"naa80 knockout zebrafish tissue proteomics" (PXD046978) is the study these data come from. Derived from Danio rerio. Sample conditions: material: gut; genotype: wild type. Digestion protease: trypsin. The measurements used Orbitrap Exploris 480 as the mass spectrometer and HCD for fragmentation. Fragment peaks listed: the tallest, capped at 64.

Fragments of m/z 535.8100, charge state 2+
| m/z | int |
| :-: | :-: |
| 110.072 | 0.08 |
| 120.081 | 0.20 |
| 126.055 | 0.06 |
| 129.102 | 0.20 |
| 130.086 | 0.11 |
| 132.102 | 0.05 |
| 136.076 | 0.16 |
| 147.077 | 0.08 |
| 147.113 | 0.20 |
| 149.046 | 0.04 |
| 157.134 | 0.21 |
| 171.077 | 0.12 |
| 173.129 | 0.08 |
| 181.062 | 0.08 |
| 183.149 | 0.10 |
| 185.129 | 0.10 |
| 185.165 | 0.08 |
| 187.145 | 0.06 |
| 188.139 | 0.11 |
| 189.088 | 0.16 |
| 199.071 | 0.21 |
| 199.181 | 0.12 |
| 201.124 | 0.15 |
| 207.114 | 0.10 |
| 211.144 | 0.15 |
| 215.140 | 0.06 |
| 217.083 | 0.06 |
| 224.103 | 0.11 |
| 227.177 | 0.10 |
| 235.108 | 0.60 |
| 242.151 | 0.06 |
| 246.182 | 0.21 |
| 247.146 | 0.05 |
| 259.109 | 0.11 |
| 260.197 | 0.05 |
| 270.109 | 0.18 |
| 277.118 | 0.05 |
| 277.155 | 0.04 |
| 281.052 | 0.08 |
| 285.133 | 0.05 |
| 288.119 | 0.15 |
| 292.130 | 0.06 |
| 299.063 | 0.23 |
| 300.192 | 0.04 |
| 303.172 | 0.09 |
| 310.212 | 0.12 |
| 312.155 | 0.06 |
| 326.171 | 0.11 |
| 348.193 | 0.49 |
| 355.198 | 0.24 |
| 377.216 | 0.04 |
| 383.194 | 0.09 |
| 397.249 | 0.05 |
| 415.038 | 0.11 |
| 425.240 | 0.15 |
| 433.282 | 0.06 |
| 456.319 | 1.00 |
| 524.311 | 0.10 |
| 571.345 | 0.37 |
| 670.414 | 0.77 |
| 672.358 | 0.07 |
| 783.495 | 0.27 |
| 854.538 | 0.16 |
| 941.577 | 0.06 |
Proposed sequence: ESAIVDPIVK (99%)
Mods: none
Cleavages seen: 8 of 9
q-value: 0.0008
Protein match: Phosphoinositide phospholipase C (plcd1b, A0A8M2BAJ8)
Interpreted peaks:
mz,ion
456.319,y4
670.414,y6
571.345,y5
783.495,y7
157.134,int AI-CO
199.071,b2-H2O
246.182,y2
129.102,y1-H2O
147.113,y1
270.109,b3-H2O
854.538,y8
189.088,a2
288.119,b3
425.240,int IVDP
211.144,int PI
310.212,int PIV
326.171,int DPI
130.086,y1-NH3
185.129,int AI
183.149,int PI-CO
383.194,b4-H2O
217.083,b2
312.155,int VDP
941.577,y9